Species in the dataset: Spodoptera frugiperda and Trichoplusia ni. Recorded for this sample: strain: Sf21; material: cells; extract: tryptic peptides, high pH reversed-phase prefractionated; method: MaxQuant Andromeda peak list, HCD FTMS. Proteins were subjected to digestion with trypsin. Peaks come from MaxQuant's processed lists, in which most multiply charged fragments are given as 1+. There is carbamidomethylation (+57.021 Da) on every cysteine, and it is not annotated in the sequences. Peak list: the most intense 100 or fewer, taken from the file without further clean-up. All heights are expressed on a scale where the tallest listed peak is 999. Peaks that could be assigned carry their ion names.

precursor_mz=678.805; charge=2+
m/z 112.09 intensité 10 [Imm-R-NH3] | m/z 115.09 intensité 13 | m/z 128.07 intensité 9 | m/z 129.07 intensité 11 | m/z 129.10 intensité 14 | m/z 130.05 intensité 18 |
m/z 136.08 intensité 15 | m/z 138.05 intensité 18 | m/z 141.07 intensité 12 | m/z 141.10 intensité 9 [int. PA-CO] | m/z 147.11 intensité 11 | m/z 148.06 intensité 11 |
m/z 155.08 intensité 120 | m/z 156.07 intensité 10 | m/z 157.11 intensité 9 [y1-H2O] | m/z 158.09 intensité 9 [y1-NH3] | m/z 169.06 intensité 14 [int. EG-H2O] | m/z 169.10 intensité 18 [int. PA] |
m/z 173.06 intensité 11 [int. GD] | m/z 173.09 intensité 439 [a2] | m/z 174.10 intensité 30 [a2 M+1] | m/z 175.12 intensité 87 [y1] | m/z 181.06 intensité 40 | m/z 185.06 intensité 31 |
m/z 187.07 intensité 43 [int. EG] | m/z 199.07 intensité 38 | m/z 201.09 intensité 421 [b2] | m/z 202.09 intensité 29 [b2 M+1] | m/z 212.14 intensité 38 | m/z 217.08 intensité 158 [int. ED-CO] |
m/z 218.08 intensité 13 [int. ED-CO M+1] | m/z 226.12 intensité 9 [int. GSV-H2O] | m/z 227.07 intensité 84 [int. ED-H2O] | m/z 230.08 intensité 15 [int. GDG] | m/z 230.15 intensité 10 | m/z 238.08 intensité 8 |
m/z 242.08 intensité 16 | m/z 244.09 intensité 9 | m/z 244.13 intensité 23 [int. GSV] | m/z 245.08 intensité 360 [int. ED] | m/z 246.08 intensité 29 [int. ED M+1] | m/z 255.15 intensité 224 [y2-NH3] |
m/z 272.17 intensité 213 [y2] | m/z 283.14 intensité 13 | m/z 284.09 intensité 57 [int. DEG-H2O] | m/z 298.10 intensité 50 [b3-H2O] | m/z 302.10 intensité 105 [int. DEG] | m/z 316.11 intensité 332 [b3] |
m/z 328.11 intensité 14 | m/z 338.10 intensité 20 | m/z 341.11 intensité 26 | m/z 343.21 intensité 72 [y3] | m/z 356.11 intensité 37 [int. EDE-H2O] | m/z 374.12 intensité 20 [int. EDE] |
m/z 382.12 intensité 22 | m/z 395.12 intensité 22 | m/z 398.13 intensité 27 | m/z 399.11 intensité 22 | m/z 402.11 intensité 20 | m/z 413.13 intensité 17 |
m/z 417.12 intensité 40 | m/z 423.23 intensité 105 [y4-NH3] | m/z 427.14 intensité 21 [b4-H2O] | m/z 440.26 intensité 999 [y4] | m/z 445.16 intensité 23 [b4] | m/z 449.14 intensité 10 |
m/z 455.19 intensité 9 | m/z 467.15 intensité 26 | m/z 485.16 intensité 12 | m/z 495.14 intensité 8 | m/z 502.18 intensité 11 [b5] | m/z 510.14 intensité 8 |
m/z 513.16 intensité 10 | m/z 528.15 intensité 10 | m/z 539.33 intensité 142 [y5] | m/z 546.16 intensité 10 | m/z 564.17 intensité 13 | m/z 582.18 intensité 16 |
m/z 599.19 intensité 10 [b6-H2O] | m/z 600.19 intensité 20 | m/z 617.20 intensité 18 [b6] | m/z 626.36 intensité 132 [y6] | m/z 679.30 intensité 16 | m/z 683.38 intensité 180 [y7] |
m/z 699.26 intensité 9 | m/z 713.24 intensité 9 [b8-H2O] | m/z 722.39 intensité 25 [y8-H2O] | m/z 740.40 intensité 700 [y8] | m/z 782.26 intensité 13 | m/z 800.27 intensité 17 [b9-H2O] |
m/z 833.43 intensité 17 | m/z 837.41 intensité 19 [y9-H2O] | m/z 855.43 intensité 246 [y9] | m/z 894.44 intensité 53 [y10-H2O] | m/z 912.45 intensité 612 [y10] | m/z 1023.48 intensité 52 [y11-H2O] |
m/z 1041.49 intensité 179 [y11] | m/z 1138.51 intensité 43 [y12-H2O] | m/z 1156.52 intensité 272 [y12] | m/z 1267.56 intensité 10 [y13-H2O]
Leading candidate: AEDEGDGGSVPAPR (confidence 99%)
Formula: C54H85N17O24
Explained intensity: 88%
Bond coverage: 12 of 13
Taxon: Spodoptera frugiperda
Measured neutral mass: 1355.595 Da